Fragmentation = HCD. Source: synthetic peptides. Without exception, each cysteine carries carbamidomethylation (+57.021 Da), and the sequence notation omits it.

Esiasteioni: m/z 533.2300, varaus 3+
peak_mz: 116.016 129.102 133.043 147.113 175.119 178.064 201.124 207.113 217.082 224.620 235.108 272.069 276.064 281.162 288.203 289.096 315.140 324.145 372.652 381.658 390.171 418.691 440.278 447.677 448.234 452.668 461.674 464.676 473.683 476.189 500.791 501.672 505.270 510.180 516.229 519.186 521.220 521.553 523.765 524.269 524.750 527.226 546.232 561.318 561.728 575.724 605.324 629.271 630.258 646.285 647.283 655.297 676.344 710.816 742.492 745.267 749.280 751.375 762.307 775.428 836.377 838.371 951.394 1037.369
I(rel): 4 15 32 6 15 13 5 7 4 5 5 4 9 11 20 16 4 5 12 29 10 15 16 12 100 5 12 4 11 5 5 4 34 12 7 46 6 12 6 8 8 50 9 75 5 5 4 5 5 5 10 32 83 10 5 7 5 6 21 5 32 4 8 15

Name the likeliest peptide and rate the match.
CQKETDCDLCLR [very strong]

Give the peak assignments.
| m/z | ion |
|---|---|
| 133.043 | a1 |
| 175.119 | y1 |
| 217.082 | int TD |
| 224.620 | y3^2+ |
| 272.069 | b2-NH3 |
| 276.064 | int DC |
| 281.162 | y4^2+ |
| 288.203 | y2 |
| 289.096 | b2 |
| 315.140 | b5-H2O^2+ |
| 324.145 | b5^2+ |
| 372.652 | b6-H2O^2+ |
| 381.658 | b6^2+ |
| 418.691 | y6^2+ |
| 448.234 | y3 |
| 452.668 | b7-H2O^2+ |
| 461.674 | b7^2+ |
| 510.180 | b8-H2O^2+ |
| 519.186 | b8^2+ |
| 527.226 | precursor-H2O^3+ |
| 546.232 | b4 |
| 561.318 | y4 |
| 575.724 | b9^2+ |
| 629.271 | b5-H2O |
| 630.258 | b5-NH3 |
| 647.283 | b5 |
| 655.297 | y10^2+ |
| 676.344 | y5 |
| 710.816 | y11-NH3^2+ |
| 762.307 | b6 |
| 836.377 | y6 |
| 951.394 | y7 |
| 1037.369 | b8 |